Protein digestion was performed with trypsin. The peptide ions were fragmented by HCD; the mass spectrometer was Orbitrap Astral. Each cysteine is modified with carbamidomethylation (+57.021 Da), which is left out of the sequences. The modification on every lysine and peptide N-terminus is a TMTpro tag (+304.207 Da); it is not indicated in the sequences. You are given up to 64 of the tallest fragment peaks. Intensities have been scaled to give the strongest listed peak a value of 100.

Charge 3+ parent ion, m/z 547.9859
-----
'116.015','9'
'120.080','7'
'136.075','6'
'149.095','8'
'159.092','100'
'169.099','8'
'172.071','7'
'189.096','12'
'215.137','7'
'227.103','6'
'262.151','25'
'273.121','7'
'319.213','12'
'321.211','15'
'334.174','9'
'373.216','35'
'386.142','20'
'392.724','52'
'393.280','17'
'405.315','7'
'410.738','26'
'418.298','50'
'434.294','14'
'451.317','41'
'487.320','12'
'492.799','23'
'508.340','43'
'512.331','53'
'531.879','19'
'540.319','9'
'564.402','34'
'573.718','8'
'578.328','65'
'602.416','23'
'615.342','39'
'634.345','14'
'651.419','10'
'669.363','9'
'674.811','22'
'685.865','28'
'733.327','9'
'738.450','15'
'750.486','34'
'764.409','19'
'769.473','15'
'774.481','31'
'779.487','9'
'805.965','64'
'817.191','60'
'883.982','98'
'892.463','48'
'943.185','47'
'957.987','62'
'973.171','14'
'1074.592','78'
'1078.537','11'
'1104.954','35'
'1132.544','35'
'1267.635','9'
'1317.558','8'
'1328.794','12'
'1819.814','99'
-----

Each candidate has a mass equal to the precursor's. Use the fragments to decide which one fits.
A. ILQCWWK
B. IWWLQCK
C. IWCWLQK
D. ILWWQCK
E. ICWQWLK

Final answer: E, ICWQWLK. Matching b and y ions: 2 for A, 2 for B, 3 for C, 2 for D and 8 for E.

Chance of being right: 99%
Interpreted peaks: y1 = 451.317, y2 = 564.402, y3 = 750.486, b1 = 418.298, b2 = 578.328, b3 = 764.409, b4 = 892.463, b5 = 1078.537, y1-NH3 = 434.294, imm(W) = 159.092